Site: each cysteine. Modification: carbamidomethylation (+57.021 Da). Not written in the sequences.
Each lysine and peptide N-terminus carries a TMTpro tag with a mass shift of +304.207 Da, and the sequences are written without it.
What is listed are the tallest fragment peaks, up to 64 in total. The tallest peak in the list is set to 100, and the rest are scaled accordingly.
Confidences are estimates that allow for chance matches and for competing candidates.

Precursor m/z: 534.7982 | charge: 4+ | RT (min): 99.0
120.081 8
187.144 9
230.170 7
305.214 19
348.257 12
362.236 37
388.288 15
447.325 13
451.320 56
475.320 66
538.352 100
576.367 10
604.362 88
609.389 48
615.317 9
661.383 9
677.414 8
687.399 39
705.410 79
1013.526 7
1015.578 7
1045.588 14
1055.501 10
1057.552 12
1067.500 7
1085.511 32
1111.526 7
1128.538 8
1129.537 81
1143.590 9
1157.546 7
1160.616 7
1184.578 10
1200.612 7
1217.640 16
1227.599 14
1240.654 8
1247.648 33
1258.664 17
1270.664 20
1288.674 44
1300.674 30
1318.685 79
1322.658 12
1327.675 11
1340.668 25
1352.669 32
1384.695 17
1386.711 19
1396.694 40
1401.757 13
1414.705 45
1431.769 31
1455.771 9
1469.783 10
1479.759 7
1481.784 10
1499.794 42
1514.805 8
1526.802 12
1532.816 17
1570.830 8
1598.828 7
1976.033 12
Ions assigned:
451.320  y1 +K
538.352  y2 +S
609.389  y3 +A
1160.616  y8
1247.648  y9 +S
1318.685  y10 +A
1431.769  y11 +I
1532.816  y12 +T
362.236  b1 +G
475.320  b2 +L
604.362  b3 +E
705.410  b4 +T
1129.537  b8
1327.675  b10 +VV
1414.705  b11 +S
1598.828  b13 +LA
1143.590  y8-NH3
615.317  y9-H2O++
1300.674  y10-H2O
1514.805  y12-H2O
687.399  b4-H2O
1111.526  b8-H2O
1396.694  b11-H2O
447.325  a2
576.367  a3
677.414  a4
1386.711  a11
1570.830  a13
305.214  whole tag
Peptide call: GLETIASDVVSLASK, carrying a calcium ion in place of two protons (+37.947 Da) at an undetermined site (0.90)
Neutral mass: 2135.164 Da

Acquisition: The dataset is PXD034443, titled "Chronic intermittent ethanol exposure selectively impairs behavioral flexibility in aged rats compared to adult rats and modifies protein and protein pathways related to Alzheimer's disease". Taxon: Rattus norvegicus. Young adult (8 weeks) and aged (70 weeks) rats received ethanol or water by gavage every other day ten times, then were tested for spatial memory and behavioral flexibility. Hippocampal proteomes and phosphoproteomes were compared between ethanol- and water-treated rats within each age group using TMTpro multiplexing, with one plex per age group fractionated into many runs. Experimental condition: material: hippocampus; time: aged (70 weeks old at start); tmt mix: ethanol gavage and water gavage rats; fraction: 10. For digestion, trypsin was used. For these measurements the instrument was Q Exactive HF.